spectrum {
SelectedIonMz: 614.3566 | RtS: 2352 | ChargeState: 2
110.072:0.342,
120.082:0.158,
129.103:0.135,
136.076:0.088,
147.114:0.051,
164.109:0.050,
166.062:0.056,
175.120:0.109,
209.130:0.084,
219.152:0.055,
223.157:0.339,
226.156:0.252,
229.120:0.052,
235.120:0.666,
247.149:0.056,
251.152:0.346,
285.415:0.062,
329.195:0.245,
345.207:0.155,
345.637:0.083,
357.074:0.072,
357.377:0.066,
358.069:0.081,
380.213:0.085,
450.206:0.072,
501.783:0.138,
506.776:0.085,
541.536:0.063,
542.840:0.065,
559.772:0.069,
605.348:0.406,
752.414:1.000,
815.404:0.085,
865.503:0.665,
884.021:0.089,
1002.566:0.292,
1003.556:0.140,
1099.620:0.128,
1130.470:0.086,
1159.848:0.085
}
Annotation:
- immonium H, 110.072
- immonium F, 120.082
- immonium Y, 136.076
- y1+, 175.120
- b2-NH3+, 209.130
- int(HL-CO), 223.157
- b2+, 226.156
- int(PH), 235.120
- int(HL), 251.152
- y3+, 329.195
- b3-H2O+, 345.207
- y8++, 501.783
- y5+, 605.348
- y6+, 752.414
- y7+, 865.503
- y8+, 1002.566
- y9+, 1099.620
Putative peptide: KPHLFYIPGR (confidence 99%)
Modifications: none; Chemical formula: C60H90N16O12; Mass error: +5.1 ppm; Protein match: Pinin (PNN, Q9H307); Location: 238-247; Order taken from the database: Y6-I7, P8-G9

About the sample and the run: Taxonomy: Homo sapiens. Fragmented by HCD.